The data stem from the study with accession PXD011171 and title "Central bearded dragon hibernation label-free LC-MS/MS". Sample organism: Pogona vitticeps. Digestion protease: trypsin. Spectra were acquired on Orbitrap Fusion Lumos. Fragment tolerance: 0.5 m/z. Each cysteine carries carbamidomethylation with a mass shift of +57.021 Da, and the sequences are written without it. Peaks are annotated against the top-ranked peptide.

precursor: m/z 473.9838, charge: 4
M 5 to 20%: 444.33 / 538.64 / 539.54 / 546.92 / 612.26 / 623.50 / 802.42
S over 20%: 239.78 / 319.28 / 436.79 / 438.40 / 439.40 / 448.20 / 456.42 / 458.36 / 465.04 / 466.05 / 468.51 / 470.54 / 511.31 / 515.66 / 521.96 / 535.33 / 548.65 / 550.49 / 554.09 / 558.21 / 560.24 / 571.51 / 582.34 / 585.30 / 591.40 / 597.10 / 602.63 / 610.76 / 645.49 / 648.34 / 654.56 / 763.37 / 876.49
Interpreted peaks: 560.24 (y15³⁺); 535.33 (y5); 763.37 (y7); 448.20 (y4); 602.63 (y16³⁺); 648.34 (y6); 319.28 (y3); 521.96 (y14³⁺); 876.49 (y8); 623.50 (b11²⁺); 802.42 (b7)
First choice: SQDRPMSSKLDLSESGR
Conf.: 0.99
Next best: nothing close
Mods: none; Calculated monoisotopic mass: 1891.9058 Da; Precursor mass error: +0.2 ppm; Intensity explained: 31%; Bonds covered: 10 of 16; Taxon: Pogona vitticeps; Precursor neutral mass: 1891.906 Da